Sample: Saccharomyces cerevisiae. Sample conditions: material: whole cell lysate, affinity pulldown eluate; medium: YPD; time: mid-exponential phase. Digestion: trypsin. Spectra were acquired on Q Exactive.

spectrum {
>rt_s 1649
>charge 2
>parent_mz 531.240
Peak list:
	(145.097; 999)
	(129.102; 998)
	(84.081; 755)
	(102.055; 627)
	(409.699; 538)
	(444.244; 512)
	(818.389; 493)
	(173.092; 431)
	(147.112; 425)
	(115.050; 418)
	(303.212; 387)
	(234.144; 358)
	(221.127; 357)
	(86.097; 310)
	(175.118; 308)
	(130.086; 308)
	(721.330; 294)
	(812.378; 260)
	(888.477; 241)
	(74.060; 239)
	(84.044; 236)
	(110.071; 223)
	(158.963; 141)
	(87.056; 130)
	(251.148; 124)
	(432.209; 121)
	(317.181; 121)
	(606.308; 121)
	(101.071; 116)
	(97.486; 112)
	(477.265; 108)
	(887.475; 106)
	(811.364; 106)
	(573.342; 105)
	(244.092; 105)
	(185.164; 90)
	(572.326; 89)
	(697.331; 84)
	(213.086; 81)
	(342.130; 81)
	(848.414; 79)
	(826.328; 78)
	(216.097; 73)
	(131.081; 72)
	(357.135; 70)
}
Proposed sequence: GGEPDESGVSK [99%]
Modifications: none
Formula: C42H68N12O20
Theoretical neutral mass: 1060.4673 Da
Share of listed intensity explained: 50%
Cleavages seen: 7 of 10
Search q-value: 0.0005
Protein's organism: Saccharomyces cerevisiae
Measured neutral mass: 1060.465 Da
Identified fragments:
y1	147.112
y2	234.144
y5	477.265
y6	606.308
y7	721.330
y8	818.389
y8 2+	409.699
b2	115.050
b3	244.092
y1-H2O	129.102
y1-NH3	130.086
a2	87.056
a3	216.097
int. EPD	342.130
E-H2O immonium	84.044
K-NH3 immonium	84.081
E immonium	102.055